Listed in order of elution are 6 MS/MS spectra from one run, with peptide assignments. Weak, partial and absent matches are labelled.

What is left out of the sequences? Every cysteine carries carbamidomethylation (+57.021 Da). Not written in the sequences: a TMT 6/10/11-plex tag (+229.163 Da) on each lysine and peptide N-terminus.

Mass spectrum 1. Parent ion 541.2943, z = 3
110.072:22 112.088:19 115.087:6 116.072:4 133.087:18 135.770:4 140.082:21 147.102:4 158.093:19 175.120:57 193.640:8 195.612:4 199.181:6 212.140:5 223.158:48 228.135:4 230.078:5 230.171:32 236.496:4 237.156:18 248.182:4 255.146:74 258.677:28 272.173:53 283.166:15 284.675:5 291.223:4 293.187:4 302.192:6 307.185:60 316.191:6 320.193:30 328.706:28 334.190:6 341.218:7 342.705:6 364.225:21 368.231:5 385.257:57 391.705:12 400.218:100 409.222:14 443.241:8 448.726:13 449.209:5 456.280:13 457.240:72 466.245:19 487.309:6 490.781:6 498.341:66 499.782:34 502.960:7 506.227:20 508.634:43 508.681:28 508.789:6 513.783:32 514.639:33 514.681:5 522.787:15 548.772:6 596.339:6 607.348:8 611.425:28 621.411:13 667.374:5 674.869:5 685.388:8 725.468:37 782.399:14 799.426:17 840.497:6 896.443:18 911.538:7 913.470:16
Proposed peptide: RSAS[Phospho]ADNLILPR (98%)
Mods: phosphorylation on S4
Peak identities:
b6-98^2 400.22
y2-17 255.15
b7-98^2 457.24
y4 498.34
b4-98^2 307.19
y3 385.26
y1 175.12
y2 272.17
parent-98^3 508.63
y6 725.47
b8-98^2 513.78
cleaved tag 230.17
y5 611.43
b7^2 506.23
imm. R-17 112.09
y1-17 158.09
b2^2 237.16
b6-98 799.43
b7-98 913.47
b2-17 456.28
b1^2 193.64
int NLI 341.22
y8 911.54
b5-98^2 342.71
y7 840.50
y9-98^2 490.78
b6^2 449.21
y3-17 368.23
int DN 230.08
int NL 228.14

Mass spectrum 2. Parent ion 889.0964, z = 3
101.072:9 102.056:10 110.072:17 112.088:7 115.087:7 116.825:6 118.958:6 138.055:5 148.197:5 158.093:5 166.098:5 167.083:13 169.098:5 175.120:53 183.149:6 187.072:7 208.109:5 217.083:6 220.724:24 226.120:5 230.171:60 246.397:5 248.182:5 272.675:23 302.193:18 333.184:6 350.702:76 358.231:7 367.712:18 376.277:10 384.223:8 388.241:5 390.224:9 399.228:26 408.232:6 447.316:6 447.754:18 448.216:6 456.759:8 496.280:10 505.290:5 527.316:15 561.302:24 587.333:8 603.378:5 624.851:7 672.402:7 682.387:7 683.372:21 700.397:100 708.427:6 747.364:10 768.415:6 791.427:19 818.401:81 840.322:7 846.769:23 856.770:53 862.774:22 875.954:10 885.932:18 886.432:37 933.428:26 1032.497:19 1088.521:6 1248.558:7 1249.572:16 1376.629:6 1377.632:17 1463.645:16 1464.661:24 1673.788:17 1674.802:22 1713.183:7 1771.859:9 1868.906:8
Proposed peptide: SARSS[Phospho]PPPLSGASEVDAGELGSER (80%); or SARS[Phospho]SPPPLSGASEVDAGELGSER (15%)
The doubt is over which residue is modified.
Peak identities (best match):
b5-98 700.40
y8 818.40
b5-98^2 350.70
cleaved tag 230.17
y1 175.12
y18^2 iso1 886.43
b6-98^2 399.23
y9 933.43
y5 561.30
b3^2 272.68
y17 iso1 1674.80
y10 1032.50
b7-98^2 447.75
y18^2 885.93
y17 1673.79
y15 1463.65
b3-17 527.32
y7 747.36
b8-98^2 496.28
imm. E 102.06
b11-98^2 624.85
y12 1248.56
imm. R-17 112.09
int DA 187.07
y14 1376.63
b14-98^2 768.42
int SE 217.08
y4 448.22
b2 388.24
y1-17 158.09

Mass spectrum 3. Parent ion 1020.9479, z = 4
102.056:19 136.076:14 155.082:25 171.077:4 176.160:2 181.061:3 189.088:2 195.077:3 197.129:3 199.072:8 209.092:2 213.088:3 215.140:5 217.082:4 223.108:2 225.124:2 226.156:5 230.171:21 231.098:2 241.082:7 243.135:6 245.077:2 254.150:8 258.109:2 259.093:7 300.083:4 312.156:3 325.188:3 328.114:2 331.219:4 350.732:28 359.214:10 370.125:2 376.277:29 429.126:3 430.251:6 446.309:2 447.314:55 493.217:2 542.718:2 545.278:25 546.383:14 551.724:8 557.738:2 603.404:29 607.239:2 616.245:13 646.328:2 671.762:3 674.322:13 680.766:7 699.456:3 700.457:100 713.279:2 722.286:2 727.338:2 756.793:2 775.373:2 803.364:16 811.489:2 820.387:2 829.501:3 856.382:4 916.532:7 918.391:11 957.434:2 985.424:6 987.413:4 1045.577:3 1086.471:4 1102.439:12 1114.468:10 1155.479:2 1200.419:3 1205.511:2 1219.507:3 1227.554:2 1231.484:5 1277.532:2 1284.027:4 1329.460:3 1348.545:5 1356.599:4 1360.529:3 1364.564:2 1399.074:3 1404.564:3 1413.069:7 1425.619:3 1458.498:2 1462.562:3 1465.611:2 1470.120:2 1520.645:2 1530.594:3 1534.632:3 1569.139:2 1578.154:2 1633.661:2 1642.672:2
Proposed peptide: EADEEDS[Phospho]DEETSYPERSEQEEELESEPGVAK (99%)
Mods: phosphorylation on S7
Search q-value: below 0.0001
Peak identities:
y5 700.46
y2 447.31
y4 603.40
y1 376.28
y5^2 350.73
int PG 155.08
b3 545.28
cleaved tag 230.17
imm. E 102.06
b5 803.36
imm. Y 136.08
y3 546.38
b4 674.32
b8-98 1102.44
b6 918.39
b1 359.21
int PGV 254.15
int SE-18 199.07
int EE 259.09
int EE-18 241.08
b22-98^2 1413.07
y7 916.53
int EL 243.14
b2 430.25
int EL-28 215.14
b9-98 1231.48
b21-98^2 1348.55
int SE 217.08
b7-98 987.41
int TS-18 171.08
a1 331.22
b20-98^2 1284.03
int ET-18 213.09
b8 1200.42
y6 829.50
b10-98 1360.53
b19-98^2 1219.51
b9 1329.46
int PGVA 325.19
y8 1045.58
int EL-18 225.12
int TS 189.09
b18-98^2 1155.48
int ET 231.10
y6-18 811.49
int DE 245.08
a4 646.33
a5 775.37
b10 1458.50
int EQ 258.11
int PERSEQ 727.34

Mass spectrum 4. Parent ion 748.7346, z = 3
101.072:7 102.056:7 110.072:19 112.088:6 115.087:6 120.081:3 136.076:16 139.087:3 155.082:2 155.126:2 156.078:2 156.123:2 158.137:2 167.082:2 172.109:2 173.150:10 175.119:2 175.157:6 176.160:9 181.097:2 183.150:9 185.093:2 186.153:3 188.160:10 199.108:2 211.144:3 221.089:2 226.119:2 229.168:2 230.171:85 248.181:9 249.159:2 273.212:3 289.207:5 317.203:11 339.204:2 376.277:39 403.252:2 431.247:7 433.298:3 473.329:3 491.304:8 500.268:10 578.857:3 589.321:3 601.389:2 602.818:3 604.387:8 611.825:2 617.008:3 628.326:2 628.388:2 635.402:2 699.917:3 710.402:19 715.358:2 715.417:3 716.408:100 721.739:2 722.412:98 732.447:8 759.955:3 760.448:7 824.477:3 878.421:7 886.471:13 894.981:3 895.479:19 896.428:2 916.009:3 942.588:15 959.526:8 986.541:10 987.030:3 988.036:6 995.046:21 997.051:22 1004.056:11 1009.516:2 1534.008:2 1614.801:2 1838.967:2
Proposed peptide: SNS[Phospho]QSYIGRPIQLDK (85%); or SNSQS[Phospho]YIGRPIQLDK (15%)
The doubt is over which residue is modified.
Mods: phosphorylation on S3
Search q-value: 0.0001
Peak identities (best match):
cleaved tag 230.17
y1 376.28
imm. Y 136.08
y6 942.59
b1 317.20
b3-98 500.27
y4 732.45
y2 491.30
y3 604.39
imm. Q 101.07
b2 431.25
b6-98 878.42
imm. R-17 112.09
a1 289.21
y4-17 715.42
b9-98^2 602.82
y11^2 759.96
b4-98 628.33
b5-98 715.36
a2 403.25

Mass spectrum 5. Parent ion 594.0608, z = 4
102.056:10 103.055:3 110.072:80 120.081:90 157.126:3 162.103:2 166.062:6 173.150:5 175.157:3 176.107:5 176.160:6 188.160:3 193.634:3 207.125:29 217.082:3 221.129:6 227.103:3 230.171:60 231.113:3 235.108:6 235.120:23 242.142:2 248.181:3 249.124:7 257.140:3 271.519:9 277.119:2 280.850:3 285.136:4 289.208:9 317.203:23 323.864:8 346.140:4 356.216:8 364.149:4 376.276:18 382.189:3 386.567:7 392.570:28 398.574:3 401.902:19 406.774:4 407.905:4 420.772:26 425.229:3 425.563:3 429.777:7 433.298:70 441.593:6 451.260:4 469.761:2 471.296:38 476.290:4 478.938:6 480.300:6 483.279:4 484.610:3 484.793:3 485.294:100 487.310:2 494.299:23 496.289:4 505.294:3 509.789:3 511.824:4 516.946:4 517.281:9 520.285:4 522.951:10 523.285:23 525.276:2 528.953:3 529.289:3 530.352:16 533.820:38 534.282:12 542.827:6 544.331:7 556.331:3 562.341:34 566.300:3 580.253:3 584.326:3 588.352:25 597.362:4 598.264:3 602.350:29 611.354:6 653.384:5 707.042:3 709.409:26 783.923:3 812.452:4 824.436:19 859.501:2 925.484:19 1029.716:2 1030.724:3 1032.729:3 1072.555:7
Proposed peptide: SPS[Phospho]KEPHFTDFEGK (85%); or S[Phospho]PSKEPHFTDFEGK (15%)
The doubt is over which residue is modified.
Mods: phosphorylation on S3
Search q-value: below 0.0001
Peak identities (best match):
b5-98^2 485.29
imm. F 120.08
imm. H 110.07
y2 433.30
cleaved tag 230.17
b6-98^2 533.82
y3 562.34
int PH-28 207.13
b7-98^2 602.35
b4-98^2 420.77
y4 709.41
int PH 235.12
b1 317.20
y5 824.44
y6 925.48
y1 376.28
b5^2 534.28
imm. E 102.06
a1 289.21
y3-18 544.33
int FT 249.12
y7 1072.56
int FT-28 221.13
int FTD-18 346.14
int HF 285.14
int FTD 364.15
b3-98 483.28
int TD 217.08
int FT-18 231.11
int PHFTD 598.26
b10-98^2 783.92
int PHF 382.19
int HF-28 257.14
int EP 227.10
int KE 487.31
b4^2 469.76
int FE 277.12
b5-18^2 525.28

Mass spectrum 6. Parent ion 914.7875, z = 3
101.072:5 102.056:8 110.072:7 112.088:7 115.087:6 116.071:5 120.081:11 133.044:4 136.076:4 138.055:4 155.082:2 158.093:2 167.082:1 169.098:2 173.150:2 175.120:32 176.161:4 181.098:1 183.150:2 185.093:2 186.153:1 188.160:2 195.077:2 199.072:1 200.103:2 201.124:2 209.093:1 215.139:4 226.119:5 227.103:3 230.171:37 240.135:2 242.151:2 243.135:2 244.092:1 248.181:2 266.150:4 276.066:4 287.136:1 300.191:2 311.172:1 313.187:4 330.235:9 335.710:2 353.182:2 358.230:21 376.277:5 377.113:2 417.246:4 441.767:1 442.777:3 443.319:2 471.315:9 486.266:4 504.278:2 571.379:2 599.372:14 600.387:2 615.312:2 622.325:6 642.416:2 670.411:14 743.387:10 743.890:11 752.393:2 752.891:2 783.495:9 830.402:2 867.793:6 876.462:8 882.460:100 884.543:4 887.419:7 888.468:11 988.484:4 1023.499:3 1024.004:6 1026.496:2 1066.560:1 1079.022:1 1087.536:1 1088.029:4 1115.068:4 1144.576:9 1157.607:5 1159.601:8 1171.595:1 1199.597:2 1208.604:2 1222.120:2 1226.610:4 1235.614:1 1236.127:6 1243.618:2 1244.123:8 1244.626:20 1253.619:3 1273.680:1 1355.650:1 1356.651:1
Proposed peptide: QLQALTCDLESLRGT[Phospho]NESLER (50%); or QLQALTCDLESLRGTNES[Phospho]LER (40%); or QLQALTCDLES[Phospho]LRGTNESLER (5%)
The doubt is over which residue is modified.
Peak identities (best match):
cleaved tag 230.17
y1 175.12
b1 358.23
b4 670.41
b3 599.37
y13-98^2 iso1 743.89
y13-98^2 743.39
a1 330.24
b5 783.50
b2 471.32
imm. E 102.06
b8 1159.60
imm. R-17 112.09
y8-98 887.42
y18-98^2 iso1 1024.00
y11-98^2 622.33
imm. Q 101.07
imm. C(cam) 133.04
b6 884.54
y4-18 486.27
y3 417.25
int LQA 313.19
y18-98^2 1023.50
a4 642.42
y1-17 158.09
int TCD 377.11
y7-98 830.40
a3 571.38
y5-18 615.31
a2 443.32
y4 504.28
y2-17 287.14
y19-98^2 1087.54

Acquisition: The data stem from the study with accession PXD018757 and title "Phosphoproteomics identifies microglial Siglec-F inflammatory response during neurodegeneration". Origin (species): Mus musculus. Sample conditions: method: TMT labelled, phosphopeptide enrichment, LC-MS/MS. Digestion: trypsin. Fragment ions were generated by HCD.